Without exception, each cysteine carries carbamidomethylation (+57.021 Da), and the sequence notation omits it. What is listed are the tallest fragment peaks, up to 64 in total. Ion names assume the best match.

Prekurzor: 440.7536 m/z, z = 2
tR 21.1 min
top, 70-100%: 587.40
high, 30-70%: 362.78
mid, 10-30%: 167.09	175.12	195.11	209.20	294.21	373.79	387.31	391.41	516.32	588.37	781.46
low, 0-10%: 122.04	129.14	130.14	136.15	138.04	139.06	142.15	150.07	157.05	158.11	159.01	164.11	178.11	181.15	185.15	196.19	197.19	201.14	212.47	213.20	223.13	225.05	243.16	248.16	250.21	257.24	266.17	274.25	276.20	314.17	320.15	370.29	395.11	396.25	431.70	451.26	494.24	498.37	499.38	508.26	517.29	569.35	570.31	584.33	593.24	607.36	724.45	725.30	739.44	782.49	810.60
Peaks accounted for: 175.12: y1 +R, 274.25: y2 +V, 387.31: y3 +I, 516.32: y4 +E, 587.40: y5 +A, 724.45: y6 +H, 362.78: y6^2, 781.46: y7 +G, 391.41: y7^2, 294.21: b3 +VGH, 494.24: b5 +AE, 607.36: b6 +I, 158.11: y1-NH3, 257.24: y2-NH3, 370.29: y3-NH3, 498.37: y4-H2O, 276.20: b3-H2O, 129.14: a2, 266.17: a3, 517.29: y4+i, 588.37: y5+i, 725.30: y6+i, 782.49: y7+i
Top candidate: VGHAEIVR [99%]
Modified residues: none
Mass error: -0.0 ppm
Bonds covered: 7 of 7
Observed mass: 879.493 Da
Order taken from the database: none

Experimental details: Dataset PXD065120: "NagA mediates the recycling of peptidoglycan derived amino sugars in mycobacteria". Organism: Mycolicibacterium smegmatis. Sample details: material: whole cells; medium: Middlebrook 7H9; time: mid-exponential phase (OD600 0.8); genotype: wild type. Peptides were produced with trypsin as the protease. Run on Orbitrap Fusion. Fragment masses are of low resolution, good to about 0.5 m/z.